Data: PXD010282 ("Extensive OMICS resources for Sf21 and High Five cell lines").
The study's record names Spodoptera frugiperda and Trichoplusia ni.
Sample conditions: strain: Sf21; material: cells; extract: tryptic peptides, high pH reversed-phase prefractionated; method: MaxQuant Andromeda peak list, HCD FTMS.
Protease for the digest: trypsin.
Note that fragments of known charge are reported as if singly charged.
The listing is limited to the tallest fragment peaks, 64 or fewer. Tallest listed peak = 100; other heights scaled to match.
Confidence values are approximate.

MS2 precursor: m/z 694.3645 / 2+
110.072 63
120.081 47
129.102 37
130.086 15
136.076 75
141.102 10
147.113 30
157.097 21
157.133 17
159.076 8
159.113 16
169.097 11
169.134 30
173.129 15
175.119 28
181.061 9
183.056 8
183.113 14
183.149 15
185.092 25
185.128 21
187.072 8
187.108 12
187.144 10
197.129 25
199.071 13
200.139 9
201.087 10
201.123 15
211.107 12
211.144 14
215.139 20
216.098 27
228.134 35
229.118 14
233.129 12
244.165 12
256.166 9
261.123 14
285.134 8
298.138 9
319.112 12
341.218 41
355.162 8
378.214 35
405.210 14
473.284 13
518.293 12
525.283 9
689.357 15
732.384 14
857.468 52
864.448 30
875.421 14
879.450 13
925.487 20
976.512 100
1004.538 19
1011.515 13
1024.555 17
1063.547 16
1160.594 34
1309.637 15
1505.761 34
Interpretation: INPSPFDVLSNGK [secure]
Modifications: none
Calculated mass: 1386.7143 Da
Explained intensity: 30%
Bond coverage: 8 of 12
Neutral mass: 1386.714 Da
Order not shown by the fragments: I1-N2, D7-V8, S10-G12
Fragment assignments:
120.081: imm(F)
129.102: y1-H2O
130.086: y1-NH3
147.113: y1
187.108: y2-NH3
200.139: a2
211.107: b2-NH3
228.134: b2
405.210: y4
518.293: y5
732.384: y7
879.450: y8
976.512: y9
1063.547: y10
1160.594: y11